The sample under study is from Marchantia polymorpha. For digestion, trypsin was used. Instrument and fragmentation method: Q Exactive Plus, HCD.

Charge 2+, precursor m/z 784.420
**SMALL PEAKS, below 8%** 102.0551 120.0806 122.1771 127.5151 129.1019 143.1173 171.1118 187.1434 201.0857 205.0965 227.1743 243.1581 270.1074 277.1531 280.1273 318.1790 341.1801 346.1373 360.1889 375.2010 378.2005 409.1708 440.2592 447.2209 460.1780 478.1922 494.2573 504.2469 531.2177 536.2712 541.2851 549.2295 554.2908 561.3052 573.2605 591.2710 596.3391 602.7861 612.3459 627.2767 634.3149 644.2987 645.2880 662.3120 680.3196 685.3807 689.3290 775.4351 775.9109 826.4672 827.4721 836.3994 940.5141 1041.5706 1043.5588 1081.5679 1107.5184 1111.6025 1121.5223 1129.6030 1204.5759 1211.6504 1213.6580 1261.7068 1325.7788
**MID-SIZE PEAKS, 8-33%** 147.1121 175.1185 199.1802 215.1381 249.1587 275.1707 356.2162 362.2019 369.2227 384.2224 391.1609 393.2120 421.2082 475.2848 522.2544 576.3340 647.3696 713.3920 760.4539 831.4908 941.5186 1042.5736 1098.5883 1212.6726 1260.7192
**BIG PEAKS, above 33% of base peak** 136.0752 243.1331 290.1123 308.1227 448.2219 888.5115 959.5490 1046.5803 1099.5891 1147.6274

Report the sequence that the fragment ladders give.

The neutral mass is 1566.825 Da for the 2+ precursor at m/z 784.420.

y ladder (C-terminus first), start = water + proton (19.018):
y1 147.1121: +128.0943 = K
y 275.1707: +128.0586 = perhaps Q, or A + G (order unknown)
y 362.2019: +87.0312 = S
y 475.2848: +113.0829 = L/I
y 576.3340: +101.0492 = T
y 647.3696: +71.0356 = A
y 760.4539: +113.0843 = L/I
y 831.4908: +71.0369 = A
y 888.5115: +57.0207 = G
y 959.5490: +71.0375 = A
y 1046.5803: +87.0313 = S
y 1147.6274: +101.0471 = T
y 1260.7192: +113.0918 = L/I
From: last y ion; to: whole peptide (MH+); difference: 307.11 = perhaps C(+57.02) + F (order unknown)

b series, N-terminal end first, starting from the mass of a proton (1.007):
b 308.1227: +307.1154 = perhaps C(+57.02) + F (order unknown)
b 421.2082: +113.0855 = L/I
b 522.2544: +101.0462 = T
b 680.3196: +158.0652 = perhaps A + S, or G + T (order unknown)

Partial sequence: [307.1154 Da]LTSAGALATLS[128.0586 Da]K. L = Leu or Ile.

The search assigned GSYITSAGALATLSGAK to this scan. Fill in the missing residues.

The gap of 307.1154 is GSY, calculated 307.117.
The gap of 128.0586 is GA, calculated 128.059.
The whole peptide comes to 1566.825 Da, against 1566.825 measured.

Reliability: 99%
Peaks accounted for: {"129.1019": "y1-H2O", "136.0752": "imm Y", "147.1121": "y1", "187.1434": "int(IT-CO)", "215.1381": "int(IT)", "249.1587": "int(YI-CO)", "275.1707": "y3", "277.1531": "int(YI)", "280.1273": "a3", "290.1123": "b3-H2O", "308.1227": "b3", "360.1889": "int(YIT-H2O)", "362.2019": "y4", "378.2005": "int(YIT)", "393.2120": "a4", "421.2082": "b4", "475.2848": "y5", "494.2573": "a5", "504.2469": "b5-H2O", "522.2544": "b5", "576.3340": "y6", "591.2710": "b6-H2O", "647.3696": "y7", "662.3120": "b7-H2O", "680.3196": "b7", "760.4539": "y8", "775.9109": "p-NH3++", "831.4908": "y9", "888.5115": "y10", "959.5490": "y11", "1046.5803": "y12", "1147.6274": "y13", "1260.7192": "y14"}
Another precursor seems to contribute: IELIGTNLTTAAPPR (2+), giving y1 175.1185, b2 243.1331, b3 356.2162, y3 369.2227, y4 440.2592, y6 612.3459, y7 713.3920, y9 940.5141, y10 1041.5706, y11 1098.5883